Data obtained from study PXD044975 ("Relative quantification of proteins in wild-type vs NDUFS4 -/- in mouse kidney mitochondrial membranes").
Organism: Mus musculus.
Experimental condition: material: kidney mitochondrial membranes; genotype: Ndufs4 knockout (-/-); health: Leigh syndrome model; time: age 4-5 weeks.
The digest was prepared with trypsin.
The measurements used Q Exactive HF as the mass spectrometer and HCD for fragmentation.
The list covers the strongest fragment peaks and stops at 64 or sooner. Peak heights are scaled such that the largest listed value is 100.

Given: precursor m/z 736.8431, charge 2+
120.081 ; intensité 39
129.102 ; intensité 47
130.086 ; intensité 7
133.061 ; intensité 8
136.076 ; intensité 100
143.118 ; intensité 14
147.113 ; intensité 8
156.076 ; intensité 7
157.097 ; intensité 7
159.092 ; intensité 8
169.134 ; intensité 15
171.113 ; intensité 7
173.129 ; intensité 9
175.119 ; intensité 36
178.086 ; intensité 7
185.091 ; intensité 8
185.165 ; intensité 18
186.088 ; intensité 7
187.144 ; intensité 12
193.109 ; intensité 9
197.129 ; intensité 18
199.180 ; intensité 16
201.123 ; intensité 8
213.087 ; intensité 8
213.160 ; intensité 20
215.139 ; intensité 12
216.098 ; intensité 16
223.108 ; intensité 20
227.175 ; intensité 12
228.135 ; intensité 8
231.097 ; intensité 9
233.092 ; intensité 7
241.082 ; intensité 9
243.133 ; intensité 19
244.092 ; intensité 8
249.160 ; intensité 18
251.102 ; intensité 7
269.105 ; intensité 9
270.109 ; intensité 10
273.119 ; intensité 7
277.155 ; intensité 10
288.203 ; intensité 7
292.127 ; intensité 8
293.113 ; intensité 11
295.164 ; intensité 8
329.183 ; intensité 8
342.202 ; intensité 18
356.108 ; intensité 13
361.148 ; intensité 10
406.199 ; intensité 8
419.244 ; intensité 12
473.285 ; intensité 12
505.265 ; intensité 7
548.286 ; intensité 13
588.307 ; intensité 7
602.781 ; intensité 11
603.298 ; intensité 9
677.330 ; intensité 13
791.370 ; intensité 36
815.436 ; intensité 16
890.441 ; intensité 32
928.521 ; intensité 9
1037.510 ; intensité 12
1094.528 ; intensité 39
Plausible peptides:
  YSQGFVNEEMIR [99%]
Modified residues: none; Elemental formula: C64H97N17O21S; Theoretical neutral mass: 1471.6766 Da; Precursor error: -3.3 ppm; Share of listed intensity explained: 45%; Bond coverage: 10 of 11; Protein: NADH-cytochrome b5 reductase 3 (Cyb5r3, Q9DCN2); Residues: 248-259; Taxon: Mus musculus; Order not shown by the fragments: Y1-S2
Peak labels: 175.12 -> y1+, 288.20 -> y2+, 419.24 -> y3+, 548.29 -> y4+, 677.33 -> y5+, 791.37 -> y6+, 890.44 -> y7+, 1037.51 -> y8+, 1094.53 -> y9+, 251.10 -> b2+, 233.09 -> b2-H2O+, 361.15 -> b3-H2O+, 223.11 -> a2+, 186.09 -> internal QG, 216.10 -> internal SQ, 244.09 -> internal NE, 273.12 -> internal SQG, 120.08 -> imm(F), 136.08 -> imm(Y)